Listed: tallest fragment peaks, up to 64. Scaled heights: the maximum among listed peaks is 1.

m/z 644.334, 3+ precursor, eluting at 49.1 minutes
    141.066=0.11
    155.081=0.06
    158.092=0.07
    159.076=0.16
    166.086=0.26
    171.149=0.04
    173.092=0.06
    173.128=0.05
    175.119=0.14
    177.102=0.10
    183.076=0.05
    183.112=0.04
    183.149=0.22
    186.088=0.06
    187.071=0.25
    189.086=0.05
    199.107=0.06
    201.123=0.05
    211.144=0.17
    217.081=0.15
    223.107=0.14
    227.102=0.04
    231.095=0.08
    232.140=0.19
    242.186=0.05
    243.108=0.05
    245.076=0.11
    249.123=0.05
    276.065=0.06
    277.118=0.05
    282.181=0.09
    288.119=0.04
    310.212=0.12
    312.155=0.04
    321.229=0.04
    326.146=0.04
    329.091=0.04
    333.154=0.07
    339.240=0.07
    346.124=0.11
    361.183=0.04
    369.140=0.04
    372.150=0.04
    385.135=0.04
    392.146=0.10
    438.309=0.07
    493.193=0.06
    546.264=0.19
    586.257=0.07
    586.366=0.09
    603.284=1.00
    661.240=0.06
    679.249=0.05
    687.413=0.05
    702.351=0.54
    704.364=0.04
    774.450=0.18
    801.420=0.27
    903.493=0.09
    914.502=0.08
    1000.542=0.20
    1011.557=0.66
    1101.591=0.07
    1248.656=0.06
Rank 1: GETDEFLKPIVVGGQEGR - 99%
Formula: C84H135N23O29; Calculated monoisotopic mass: 1929.9796 Da; Intensity explained: 70%; Bond coverage: 12 of 17; Organism: Madurella mycetomatis; Residues the ladder does not order: G1-E2, D4-F6, L7-K8, G14-Q15
Peaks accounted for:
  158.092 y1-NH3+
  159.076 a2+
  175.119 y1+
  183.149 PI-CO internal
  186.088 GQ internal
  187.071 b2+
  189.086 TD-CO internal
  211.144 PI internal
  217.081 TD internal
  231.095 ET internal
  232.140 y2+
  242.186 LK internal
  243.108 GGQ internal
  245.076 DE internal
  249.123 EF-CO internal
  277.118 EF internal
  288.119 b3+
  310.212 PIV internal
  339.240 LKP internal
  346.124 ETD internal
  361.183 y3+
  372.150 GGQE internal
  385.135 b4-H2O+
  392.146 DEF internal
  438.309 KPIV internal
  493.193 TDEF internal
  546.264 y5+
  586.257 y6-NH3+
  603.284 y6+
  661.240 b6-H2O+
  679.249 b6+
  702.351 y7+
  801.420 y8+
  914.502 y9+
  1011.557 y10+

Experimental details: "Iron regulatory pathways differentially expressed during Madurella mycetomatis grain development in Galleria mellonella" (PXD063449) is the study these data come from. The sample analysed here came from Madurella mycetomatis. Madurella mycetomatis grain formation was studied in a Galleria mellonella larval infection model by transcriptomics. Recorded for this sample: strain: MM55; material: mycelia; treatment: iron limitation; time: 7 days; medium: iron-deplete yeast nitrogen base with glucose and glutamine, pH 6.5; extract: SDS lysate, FASP tryptic digest. The proteins had been digested by trypsin. The peptide ions were fragmented by HCD; the mass spectrometer was Q Exactive.